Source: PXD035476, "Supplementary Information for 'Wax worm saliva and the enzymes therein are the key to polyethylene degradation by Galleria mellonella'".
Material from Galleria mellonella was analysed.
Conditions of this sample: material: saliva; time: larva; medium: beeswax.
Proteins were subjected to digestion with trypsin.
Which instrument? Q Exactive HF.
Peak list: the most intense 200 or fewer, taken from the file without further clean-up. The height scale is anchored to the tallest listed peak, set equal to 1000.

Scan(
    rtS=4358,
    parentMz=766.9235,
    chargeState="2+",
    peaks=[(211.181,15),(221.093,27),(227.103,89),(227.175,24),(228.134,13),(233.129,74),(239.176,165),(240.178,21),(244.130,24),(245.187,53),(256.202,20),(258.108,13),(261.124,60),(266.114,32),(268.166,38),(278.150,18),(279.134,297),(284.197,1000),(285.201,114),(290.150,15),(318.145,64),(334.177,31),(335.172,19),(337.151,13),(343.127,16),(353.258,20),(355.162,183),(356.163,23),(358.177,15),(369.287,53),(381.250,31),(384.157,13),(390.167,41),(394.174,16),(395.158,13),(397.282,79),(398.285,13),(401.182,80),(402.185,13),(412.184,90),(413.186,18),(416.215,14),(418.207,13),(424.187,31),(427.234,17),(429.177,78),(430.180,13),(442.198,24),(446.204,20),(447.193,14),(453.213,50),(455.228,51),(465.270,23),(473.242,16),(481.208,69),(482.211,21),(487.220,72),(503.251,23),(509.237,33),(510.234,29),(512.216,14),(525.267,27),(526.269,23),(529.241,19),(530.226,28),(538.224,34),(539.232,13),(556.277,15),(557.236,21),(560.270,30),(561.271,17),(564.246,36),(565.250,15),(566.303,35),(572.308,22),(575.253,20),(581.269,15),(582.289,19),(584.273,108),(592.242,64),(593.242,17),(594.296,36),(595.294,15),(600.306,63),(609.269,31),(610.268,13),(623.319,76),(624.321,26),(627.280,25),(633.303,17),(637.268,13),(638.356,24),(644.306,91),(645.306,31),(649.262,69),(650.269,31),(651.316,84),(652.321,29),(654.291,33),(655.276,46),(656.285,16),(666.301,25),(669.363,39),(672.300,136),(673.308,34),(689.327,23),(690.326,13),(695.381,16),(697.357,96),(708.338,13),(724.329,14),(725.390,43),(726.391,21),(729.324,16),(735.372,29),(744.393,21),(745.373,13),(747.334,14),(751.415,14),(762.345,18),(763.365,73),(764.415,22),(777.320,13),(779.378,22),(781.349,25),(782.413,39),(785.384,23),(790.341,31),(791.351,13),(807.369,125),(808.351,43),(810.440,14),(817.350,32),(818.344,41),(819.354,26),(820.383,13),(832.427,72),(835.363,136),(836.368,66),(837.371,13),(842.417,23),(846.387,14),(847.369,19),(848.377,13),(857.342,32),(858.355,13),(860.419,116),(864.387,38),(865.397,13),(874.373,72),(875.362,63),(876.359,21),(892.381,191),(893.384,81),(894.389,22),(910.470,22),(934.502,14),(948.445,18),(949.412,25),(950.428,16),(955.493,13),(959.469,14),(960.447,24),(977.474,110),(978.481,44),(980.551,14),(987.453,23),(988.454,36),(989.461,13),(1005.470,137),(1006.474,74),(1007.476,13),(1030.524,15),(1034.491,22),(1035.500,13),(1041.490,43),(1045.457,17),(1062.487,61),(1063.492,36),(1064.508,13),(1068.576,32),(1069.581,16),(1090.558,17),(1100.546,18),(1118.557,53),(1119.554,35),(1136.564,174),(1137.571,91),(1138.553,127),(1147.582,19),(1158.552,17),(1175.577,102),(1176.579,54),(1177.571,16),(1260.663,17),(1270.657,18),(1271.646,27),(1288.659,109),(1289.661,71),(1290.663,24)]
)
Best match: GLIIPEQGPYYGIL
Confidence in the match: confident, 99%
Formula: C74H113N15O20
Monoisotopic mass: 1531.8286 Da
Precursor mass error: +2.5 ppm
Explained intensity: 33%
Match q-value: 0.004
Peptide ends: one end was not made by the enzyme
Peak labels: 284.20 (b3), 355.16 (int(PEQ)), 1136.56 (y10), 672.30 (int(PEQGPY)), 285.20 (b3 isotope), 1288.66 (b12), 1137.57 (y10 isotope), 412.18 (int(PEQG)), 397.28 (b4), 1289.66 (b12 isotope), 481.21 (int(GPYY)), 318.15 (int(GPY)), 1118.56 (y10-18), 369.29 (a4), 245.19 (y2), 725.39 (y6), 782.41 (y7), 594.30 (int(PYYGI)), 1119.55 (y10-18 isotope), 673.31 (int(PEQGPY) isotope), 509.24 (int(PEQGP)), 1068.58 (b10), 424.19 (int(PYY)), 334.18 (int(YGI)), 227.18 (y2-18), 1290.66 (b12 2nd isotope), 356.16 (int(PEQ) isotope), 465.27 (y4), 910.47 (y8), 726.39 (y6 isotope), 482.21 (int(GPYY) isotope), 256.20 (a3), 446.20 (int(QGPY)), 413.19 (int(PEQG) isotope), 1270.66 (b12-18), 1260.66 (a12), 1069.58 (b10 isotope), 398.29 (b4 isotope), 337.15 (int(PEQ-18)), 384.16 (int(YYG))